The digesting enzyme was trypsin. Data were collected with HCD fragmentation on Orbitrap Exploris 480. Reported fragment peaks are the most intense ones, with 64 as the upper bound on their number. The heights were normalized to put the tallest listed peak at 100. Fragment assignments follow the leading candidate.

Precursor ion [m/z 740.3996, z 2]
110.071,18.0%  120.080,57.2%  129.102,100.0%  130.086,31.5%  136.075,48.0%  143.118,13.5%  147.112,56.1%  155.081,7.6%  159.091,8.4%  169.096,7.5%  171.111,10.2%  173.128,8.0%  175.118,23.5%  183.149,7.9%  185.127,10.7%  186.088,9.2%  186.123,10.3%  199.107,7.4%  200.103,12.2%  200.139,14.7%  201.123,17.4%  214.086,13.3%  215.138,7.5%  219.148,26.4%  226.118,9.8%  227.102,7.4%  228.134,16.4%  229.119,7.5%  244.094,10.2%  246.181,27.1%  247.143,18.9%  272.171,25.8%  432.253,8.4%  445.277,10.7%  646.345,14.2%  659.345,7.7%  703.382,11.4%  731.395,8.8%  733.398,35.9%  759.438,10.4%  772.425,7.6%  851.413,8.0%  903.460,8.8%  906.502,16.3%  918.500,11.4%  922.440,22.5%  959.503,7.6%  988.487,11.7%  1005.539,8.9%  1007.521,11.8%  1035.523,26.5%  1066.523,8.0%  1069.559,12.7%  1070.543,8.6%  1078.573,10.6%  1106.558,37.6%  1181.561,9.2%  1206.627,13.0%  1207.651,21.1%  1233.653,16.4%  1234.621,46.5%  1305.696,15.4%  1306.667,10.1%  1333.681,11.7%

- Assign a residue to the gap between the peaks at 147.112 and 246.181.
  Gap 99.069: valine (V), residue mass 99.068.

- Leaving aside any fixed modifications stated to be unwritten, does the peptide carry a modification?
  No modifications to list.

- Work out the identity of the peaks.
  {"120.080": "imm. F", "129.102": "y1-H2O", "130.086": "y1-NH3", "147.112": "y1", "219.148": "a2", "246.181": "y2", "247.143": "b2", "445.277": "y4", "731.395": "parent-H2O++", "922.440": "b8", "1007.521": "a9", "1035.523": "b9", "1069.559": "y10-NH3", "1106.558": "b10", "1206.627": "a11", "1233.653": "y11", "1234.621": "b11", "1305.696": "a12", "1333.681": "b12"}

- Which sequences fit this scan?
  VFFADRDAIAQVK - 99%

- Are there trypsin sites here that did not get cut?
  The peptide has 1, after R6.